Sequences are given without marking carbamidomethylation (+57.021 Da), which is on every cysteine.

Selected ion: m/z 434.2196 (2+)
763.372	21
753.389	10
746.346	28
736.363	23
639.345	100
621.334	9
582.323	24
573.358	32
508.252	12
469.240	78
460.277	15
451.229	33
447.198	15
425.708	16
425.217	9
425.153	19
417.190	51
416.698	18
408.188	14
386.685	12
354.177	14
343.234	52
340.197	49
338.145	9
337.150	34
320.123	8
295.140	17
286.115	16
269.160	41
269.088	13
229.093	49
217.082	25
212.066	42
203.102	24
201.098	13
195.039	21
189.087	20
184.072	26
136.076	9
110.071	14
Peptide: NNGLEAHL (0.99)
Precursor error: +0.0 ppm
Share of listed intensity explained: 53%
Precursor neutral mass: 866.425 Da
Order not fixed by the main ion series: H7-L8
Ion assignments: Imm-H (110.071); a2 (201.098); b2-17 (212.066); b2 (229.093); b3-17 (269.088); y2 (269.160); b3 (286.115); internal EAH (338.145); y3 (340.197); prec-18^2 (425.217); prec-17^2 (425.708); y4-18 (451.229); y4 (469.240); y5 (582.323); y6-18 (621.334); y6 (639.345); y7-17 (736.363); y7 (753.389)

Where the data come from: The sample: run type: standard. The fragmentation method was HCD. These are synthetic peptides, not a digest.